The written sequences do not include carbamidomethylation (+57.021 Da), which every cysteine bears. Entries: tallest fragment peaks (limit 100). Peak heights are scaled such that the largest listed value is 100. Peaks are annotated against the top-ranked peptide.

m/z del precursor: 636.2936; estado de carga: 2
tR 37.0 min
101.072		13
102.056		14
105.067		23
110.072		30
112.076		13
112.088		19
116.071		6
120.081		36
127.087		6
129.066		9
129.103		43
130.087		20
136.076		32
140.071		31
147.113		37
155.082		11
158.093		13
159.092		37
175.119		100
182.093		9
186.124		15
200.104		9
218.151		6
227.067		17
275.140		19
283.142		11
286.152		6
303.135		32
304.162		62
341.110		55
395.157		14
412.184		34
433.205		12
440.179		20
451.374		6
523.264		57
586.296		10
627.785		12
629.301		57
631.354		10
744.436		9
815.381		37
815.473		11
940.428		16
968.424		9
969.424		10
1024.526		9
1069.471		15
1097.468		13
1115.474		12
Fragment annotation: 101.072 [imm Q], 102.056 [imm E], 112.088 [imm R-NH3], 158.093 [y1-NH3+], 159.092 [imm W], 175.119 [y1+], 227.067 [b2+], 286.152 [y2-H2O+], 304.162 [y2+], 341.110 [b3+], 412.184 [a4+], 433.205 [y3+], 440.179 [b4+], 523.264 [y8++], 627.785 [precursor-NH3++], 629.301 [y5-NH3+], 815.381 [y6-NH3+], 940.428 [a8+], 968.424 [b8+], 969.424 [b8+ isotope], 1069.471 [a9+], 1097.468 [b9+]
Sequence: [Gln->pyro-Glu]-QDNVWGREER
Estimated confidence: 99%
Modifications: cyclisation to pyroglutamate on the N-terminus | Formula: C53H78N18O19 | Calculated monoisotopic mass: 1270.5691 Da | Precursor error: +2.8 ppm | Matched intensity: 57% | Cleavages seen: 6 of 9 | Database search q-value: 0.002 | Precursor neutral mass: 1270.573 Da | Residues whose order the peaks leave open: Q1-D2, W5-R7

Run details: Derived from Equus caballus. Recorded for this sample: material: synovial fluid; extract: ProteoMiner depleted. Protease: trypsin. Analysis was carried out on Q Exactive.